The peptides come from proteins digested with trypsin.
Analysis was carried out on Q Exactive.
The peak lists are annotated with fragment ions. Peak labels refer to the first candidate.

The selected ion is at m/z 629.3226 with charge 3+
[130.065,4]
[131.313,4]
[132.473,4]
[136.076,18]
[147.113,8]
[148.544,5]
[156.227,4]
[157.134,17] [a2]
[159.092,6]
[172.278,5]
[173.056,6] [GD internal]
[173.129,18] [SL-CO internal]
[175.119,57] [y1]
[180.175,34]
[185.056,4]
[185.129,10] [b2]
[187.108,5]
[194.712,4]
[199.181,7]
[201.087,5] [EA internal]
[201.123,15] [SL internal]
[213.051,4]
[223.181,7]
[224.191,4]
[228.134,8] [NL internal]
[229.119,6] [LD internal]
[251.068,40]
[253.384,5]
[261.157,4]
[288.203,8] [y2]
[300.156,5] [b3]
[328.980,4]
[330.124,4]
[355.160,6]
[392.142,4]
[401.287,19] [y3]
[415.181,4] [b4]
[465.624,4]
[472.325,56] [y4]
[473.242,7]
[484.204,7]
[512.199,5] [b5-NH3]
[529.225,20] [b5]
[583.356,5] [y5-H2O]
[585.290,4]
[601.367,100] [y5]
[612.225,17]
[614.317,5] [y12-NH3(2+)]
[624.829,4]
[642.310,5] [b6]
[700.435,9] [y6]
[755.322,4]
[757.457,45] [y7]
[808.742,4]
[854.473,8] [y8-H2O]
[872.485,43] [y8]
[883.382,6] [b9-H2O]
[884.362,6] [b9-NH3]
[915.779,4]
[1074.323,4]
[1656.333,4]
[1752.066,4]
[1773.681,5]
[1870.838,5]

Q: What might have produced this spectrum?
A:
- LADDNLGDSLDGVEALIR (almost certain)

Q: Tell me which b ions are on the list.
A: b2, b3, b4, b5 and b6.

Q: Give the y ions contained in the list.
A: y1, y2, y3, y4, y5, y6, y7 and y8.

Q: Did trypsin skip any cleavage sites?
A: No.